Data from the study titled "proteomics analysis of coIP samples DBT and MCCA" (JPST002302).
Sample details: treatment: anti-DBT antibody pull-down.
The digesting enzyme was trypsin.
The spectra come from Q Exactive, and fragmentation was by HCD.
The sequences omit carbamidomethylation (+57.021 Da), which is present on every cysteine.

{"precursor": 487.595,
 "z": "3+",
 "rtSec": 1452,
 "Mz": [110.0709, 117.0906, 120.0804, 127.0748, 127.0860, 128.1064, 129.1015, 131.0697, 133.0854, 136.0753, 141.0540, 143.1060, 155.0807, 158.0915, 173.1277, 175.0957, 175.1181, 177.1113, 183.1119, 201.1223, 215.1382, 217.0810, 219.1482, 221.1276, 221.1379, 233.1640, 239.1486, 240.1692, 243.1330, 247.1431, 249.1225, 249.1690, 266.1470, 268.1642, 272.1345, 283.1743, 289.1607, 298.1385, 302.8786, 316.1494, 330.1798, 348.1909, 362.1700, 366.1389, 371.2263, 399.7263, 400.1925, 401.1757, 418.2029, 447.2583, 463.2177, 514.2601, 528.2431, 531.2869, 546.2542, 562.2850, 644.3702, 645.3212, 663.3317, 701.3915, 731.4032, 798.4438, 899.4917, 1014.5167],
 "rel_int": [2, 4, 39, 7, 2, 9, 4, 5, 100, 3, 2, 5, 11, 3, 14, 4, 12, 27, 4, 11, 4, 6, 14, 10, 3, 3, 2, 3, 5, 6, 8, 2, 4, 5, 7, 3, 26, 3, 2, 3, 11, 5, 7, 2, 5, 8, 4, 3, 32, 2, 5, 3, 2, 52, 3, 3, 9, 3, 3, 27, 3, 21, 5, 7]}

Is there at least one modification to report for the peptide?
No reportable modification.

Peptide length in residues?
Peptide length = 13 residues.

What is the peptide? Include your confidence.
VTFVDTPGIIENR
Assignment confidence: 0.99

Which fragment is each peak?
175.1181 y1; 289.1607 y2; 418.2029 y3; 531.2869 y4; 266.1470 y4^2; 644.3702 y5; 701.3915 y6; 798.4438 y7; 399.7263 y7^2; 899.4917 y8; 1014.5167 y9; 201.1223 b2; 348.1909 b3; 447.2583 b4; 562.2850 b5; 663.3317 b6; 158.0915 y1-NH3; 272.1345 y2-NH3; 400.1925 y3-H2O; 401.1757 y3-NH3; 514.2601 y4-NH3; 183.1119 b2-H2O; 330.1798 b3-H2O; 645.3212 b6-H2O; 173.1277 a2; 127.0860 internal-PG-CO; 155.0807 internal-PG; 215.1382 internal-IE-CO; 217.0810 internal-DT; 219.1482 internal-FV-CO; 221.1276 internal-TF-CO; 243.1330 internal-IE; 247.1431 internal-FV; 249.1225 internal-TF; 268.1642 internal-PGI; 298.1385 internal-VDT-H2O; 316.1494 internal-VDT; 362.1700 internal-FVD; 463.2177 internal-TFVD; 120.0804 immonium F

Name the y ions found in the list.
y1, y2, y3, y4, y5, y6, y7, y8 and y9.